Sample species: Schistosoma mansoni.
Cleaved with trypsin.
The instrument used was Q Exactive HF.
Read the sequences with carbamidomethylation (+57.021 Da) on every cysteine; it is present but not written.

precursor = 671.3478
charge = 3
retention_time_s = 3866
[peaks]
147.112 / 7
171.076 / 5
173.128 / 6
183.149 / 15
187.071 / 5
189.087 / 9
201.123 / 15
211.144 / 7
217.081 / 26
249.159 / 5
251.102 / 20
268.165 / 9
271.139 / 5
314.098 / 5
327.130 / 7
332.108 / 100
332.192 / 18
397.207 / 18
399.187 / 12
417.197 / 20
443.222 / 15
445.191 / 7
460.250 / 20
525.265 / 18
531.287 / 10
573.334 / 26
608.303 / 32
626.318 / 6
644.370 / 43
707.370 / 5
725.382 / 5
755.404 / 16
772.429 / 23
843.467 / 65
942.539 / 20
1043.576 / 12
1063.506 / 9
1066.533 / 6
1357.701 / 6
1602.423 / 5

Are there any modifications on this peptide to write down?
No.

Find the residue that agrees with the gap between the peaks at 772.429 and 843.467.
The gap comes to 71.038. The residue that fits is alanine (A), residue mass 71.037.

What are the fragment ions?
[(147.11, "y1"), (183.15, "internal IP-CO"), (187.07, "internal GE"), (189.09, "a2"), (201.12, "y2-NH3"), (211.14, "internal IP"), (217.08, "b2"), (268.17, "internal PLG"), (271.14, "internal AQA"), (314.10, "b3-H2O"), (332.11, "b3"), (332.19, "y3"), (397.21, "internal PLGE"), (417.20, "a4"), (443.22, "y4-NH3"), (445.19, "b4"), (460.25, "y4"), (525.27, "internal PLGEQ"), (573.33, "y5"), (644.37, "y6"), (755.40, "y7-NH3"), (772.43, "y7"), (843.47, "y8"), (942.54, "y9"), (1043.58, "y10"), (1357.70, "y13")]

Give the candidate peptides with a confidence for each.
1. TDDIPLGEQTVAQAIQNAK	99%